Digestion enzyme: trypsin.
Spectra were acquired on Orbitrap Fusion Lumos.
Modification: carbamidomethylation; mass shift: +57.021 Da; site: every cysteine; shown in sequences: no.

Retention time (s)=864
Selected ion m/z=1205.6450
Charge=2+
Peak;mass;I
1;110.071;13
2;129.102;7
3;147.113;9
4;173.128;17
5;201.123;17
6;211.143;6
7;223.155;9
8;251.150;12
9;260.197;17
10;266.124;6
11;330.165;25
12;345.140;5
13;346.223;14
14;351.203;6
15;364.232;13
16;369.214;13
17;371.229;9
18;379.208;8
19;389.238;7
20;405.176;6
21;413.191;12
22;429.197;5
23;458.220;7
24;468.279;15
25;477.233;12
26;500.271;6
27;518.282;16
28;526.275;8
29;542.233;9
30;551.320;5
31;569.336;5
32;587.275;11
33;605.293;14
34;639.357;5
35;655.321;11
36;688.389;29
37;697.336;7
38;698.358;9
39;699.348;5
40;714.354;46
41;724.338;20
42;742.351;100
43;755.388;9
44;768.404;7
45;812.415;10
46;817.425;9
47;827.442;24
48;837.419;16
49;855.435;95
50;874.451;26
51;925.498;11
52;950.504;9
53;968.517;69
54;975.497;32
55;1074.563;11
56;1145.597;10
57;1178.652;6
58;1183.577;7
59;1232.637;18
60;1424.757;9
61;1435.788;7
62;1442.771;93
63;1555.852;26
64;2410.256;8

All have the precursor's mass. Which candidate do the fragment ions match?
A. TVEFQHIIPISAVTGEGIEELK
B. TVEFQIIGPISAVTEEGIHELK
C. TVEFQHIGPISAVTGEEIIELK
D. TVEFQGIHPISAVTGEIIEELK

Best fit: A
Matched b and y ion counts: 22 for A, 7 for B, 10 for C and 8 for D.

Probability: 0.99
Fragment annotation: 742.351 -> b6, 855.435 -> b7, 1442.771 -> y14, 968.517 -> b8, 714.354 -> a6, 975.497 -> y9, 688.389 -> y6, 874.451 -> y8, 1555.852 -> y15, 330.165 -> b3, 827.442 -> a7, 724.338 -> b6-H2O, 1232.637 -> y12, 201.123 -> b2, 260.197 -> y2, 173.128 -> a2, 518.282 -> y4, 837.419 -> b7-H2O, 468.279 -> internal PISAV, 605.293 -> b5, 110.071 -> imm. H, 369.214 -> internal PISA, 364.232 -> internal HII, 477.233 -> b4, 251.150 -> internal HI, 413.191 -> internal FQH, 587.275 -> b5-H2O, 1074.563 -> y10, 1145.597 -> y11, 1424.757 -> y14-H2O, 542.233 -> internal EFQH, 147.113 -> y1, 950.504 -> b8-H2O, 371.229 -> y3-H2O, 223.155 -> internal HI-CO, 817.425 -> y7, 379.208 -> internal QHI, 526.275 -> internal FQHI, 1435.788 -> b13, 129.102 -> y1-H2O, 389.238 -> y3, 405.176 -> internal EFQ, 500.271 -> y4-H2O, 266.124 -> internal QH, 1178.652 -> b10, 211.143 -> internal IP, 345.140 -> internal TGEG, 429.197 -> internal EGIE